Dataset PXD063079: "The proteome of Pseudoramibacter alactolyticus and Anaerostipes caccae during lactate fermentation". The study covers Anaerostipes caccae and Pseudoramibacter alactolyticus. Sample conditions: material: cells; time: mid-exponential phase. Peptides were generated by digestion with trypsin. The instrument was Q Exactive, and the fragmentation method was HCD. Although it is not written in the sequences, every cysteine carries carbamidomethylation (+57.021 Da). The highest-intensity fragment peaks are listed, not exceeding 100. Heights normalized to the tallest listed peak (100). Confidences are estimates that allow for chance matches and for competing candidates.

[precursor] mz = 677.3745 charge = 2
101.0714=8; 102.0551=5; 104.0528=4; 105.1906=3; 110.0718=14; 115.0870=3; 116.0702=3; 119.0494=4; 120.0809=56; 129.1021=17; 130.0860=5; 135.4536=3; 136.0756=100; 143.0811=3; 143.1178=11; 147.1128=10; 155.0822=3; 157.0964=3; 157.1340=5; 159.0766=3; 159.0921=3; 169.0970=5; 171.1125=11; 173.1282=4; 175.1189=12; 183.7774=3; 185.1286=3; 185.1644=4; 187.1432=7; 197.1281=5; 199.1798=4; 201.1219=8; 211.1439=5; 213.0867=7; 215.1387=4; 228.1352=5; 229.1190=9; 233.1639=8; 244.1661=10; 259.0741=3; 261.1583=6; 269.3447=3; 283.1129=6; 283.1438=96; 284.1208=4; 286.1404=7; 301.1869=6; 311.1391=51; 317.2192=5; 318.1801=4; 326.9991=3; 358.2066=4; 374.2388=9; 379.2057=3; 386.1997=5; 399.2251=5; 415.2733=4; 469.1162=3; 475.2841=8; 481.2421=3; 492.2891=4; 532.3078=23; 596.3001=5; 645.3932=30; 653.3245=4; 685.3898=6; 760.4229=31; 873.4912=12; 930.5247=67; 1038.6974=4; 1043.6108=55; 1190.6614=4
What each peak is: 147.1128: y1, 317.2192: y3, 374.2388: y4, 475.2841: y5, 532.3078: y6, 645.3932: y7, 760.4229: y8, 873.4912: y9, 930.5247: y10, 1043.6108: y11, 1190.6614: y12, 311.1391: b2, 481.2421: b4, 129.1021: y1-H2O, 130.0860: y1-NH3, 283.1438: a2, 143.1178: int LG-CO, 159.0766: int GT, 171.1125: int LG, 201.1219: int LD-CO, 228.1352: int GGI, 229.1190: int LD, 233.1639: int FL-CO, 261.1583: int FL, 286.1404: int GLD, 318.1801: int FLG, 399.2251: int LGLD, 120.0809: Imm-F, 136.0756: Imm-Y
Best match: YFLGLDLGTGGIK 0.99
Modified residues: none; Theoretical neutral mass: 1352.7340 Da; Intensity explained: 76%; Protein match: Xylulose kinase (xylB, E6MJL9); Residues: 24-36; Taxon: Pseudoramibacter alactolyticus; Observed mass: 1352.734 Da; Order taken from the database: G11-I12